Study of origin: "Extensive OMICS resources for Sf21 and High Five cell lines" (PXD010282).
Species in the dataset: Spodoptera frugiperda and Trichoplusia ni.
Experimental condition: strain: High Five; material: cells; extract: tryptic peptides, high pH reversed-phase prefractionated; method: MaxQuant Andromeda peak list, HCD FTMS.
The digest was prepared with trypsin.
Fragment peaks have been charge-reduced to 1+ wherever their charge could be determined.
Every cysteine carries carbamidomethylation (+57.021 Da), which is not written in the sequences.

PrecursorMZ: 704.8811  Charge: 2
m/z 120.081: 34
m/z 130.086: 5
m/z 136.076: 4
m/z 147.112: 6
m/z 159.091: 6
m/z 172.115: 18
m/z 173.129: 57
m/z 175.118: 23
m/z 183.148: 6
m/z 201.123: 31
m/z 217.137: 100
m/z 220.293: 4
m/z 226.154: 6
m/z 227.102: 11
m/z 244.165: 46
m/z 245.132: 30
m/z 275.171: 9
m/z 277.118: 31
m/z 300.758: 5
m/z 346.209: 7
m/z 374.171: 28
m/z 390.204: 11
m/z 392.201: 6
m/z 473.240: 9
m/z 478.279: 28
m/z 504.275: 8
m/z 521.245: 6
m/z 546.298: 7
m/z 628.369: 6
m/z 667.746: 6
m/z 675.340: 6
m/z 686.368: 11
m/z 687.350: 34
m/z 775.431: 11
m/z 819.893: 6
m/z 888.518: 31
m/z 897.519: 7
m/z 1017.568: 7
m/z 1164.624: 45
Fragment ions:
* 147.112 = y1 +K
* 244.165 = y2 +P
* 628.369 = y6
* 775.431 = y7 +F
* 888.518 = y8 +L
* 1017.568 = y9 +E
* 1164.624 = y10 +F
* 245.132 = b2 +MI
* 392.201 = b3 +F
* 521.245 = b4 +E
* 130.086 = y1-NH3
* 226.154 = y2-H2O
* 217.137 = a2
* 277.118 = internal FE
* 390.204 = internal IFE
* 120.081 = F immonium
Plausible peptides:
* MIFELFADVVPK 99%
Chemical formula: C68H105N13O17S
Precursor mass error: +0.3 ppm
Share of listed intensity explained: 54%
Observed mass: 1407.748 Da